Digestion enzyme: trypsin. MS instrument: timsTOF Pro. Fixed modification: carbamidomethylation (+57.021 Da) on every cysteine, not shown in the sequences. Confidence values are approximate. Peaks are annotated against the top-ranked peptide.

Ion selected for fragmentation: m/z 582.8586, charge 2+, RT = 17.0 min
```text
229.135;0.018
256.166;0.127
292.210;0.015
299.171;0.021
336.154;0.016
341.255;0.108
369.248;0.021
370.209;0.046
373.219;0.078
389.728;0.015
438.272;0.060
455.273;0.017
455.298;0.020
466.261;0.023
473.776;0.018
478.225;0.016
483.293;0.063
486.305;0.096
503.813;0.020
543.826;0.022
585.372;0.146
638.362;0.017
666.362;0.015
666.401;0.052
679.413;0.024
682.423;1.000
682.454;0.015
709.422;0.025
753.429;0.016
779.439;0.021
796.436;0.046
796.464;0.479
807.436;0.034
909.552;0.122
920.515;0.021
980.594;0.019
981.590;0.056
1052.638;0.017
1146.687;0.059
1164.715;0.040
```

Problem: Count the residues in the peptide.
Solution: The peptide is 11 residues long.

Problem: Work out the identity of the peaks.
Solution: 256.166 [b3], 299.171 [AIN internal], 341.255 [a4], 369.248 [b4], 370.209 [AAIN internal], 373.219 [y3], 389.728 [y7-H2O^2+], 455.273 [y8^2+], 455.298 [a5], 466.261 [b5-NH3], 483.293 [b5], 486.305 [y4], 585.372 [y5], 679.413 [b7], 682.423 [y6], 779.439 [y7-NH3], 796.464 [y7], 909.552 [y8], 980.594 [y9], 1164.715 [parent]

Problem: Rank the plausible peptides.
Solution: LAAINPVLTPR
Posterior probability: 99%

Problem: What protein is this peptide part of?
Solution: Phospholipid-transporting ATPase accessory subunit LEM3 (LEM3, P42838), residues 63 to 73.

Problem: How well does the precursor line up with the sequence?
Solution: A theoretical m/z of 582.8586 puts the error at 0.0 ppm.

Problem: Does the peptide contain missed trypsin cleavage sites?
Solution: No missed sites.